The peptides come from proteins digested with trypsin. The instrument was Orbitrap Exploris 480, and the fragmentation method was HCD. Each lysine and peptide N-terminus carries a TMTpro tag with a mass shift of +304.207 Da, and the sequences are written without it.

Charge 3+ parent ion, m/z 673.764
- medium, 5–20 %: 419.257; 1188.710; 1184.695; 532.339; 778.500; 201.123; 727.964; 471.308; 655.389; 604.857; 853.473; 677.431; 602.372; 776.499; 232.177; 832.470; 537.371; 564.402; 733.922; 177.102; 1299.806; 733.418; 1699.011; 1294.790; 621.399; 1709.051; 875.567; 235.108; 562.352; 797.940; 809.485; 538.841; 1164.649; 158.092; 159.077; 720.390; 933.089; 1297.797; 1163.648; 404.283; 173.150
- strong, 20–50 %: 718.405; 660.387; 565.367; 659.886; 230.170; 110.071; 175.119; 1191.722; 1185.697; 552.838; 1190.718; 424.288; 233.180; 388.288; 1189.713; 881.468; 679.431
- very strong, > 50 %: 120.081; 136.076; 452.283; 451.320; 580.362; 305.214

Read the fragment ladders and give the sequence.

Precursor neutral mass is 2018.270 Da (m/z 673.764, charge state 3+).

y series, C-terminal residue first, counted from water plus a proton (19.018):
y1 451.320: +432.302 = K(+304.21)
y2 580.362: +129.042 = E
y3 679.431: +99.069 = V
y4 778.500: +99.069 = V
Step from the final y ion to the whole peptide (MH+): 1240.78 = an unread stretch

b ladder as read from the N-terminus, with a proton (1.007) as the base:
b1 452.283: +451.276 = F with the terminal +304.21
b2 565.367: +113.084 = L/I
b4 809.485: +244.118 = maybe F + P, or L/I + M; order not shown

The complement of y 778.500 lies 432.30 from b 809.485: K(+304.21)

Partial sequence: FL<244.118>KVVEK. Mass does not tell L from I, so L stands for either.

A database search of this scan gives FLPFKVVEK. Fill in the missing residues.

PF weighs 244.121, for the gap of 244.118.
Peptide mass: 2018.275 Da (calculated).

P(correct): 0.99
Identified fragments:
- 451.320: y_1
- 580.362: y_2
- 679.431: y_3
- 778.500: y_4
- 727.964: y_7 2+
- 452.283: b_1
- 565.367: b_2
- 809.485: b_4
- 621.399: b_5 2+
- 562.352: y_2-H2O
- 424.288: a_1
- 537.371: a_2
- 677.431: PFK internal
- 776.499: PFKV internal
- 875.567: PFKVV internal
- 120.081: imm. F
- 305.214: tag ion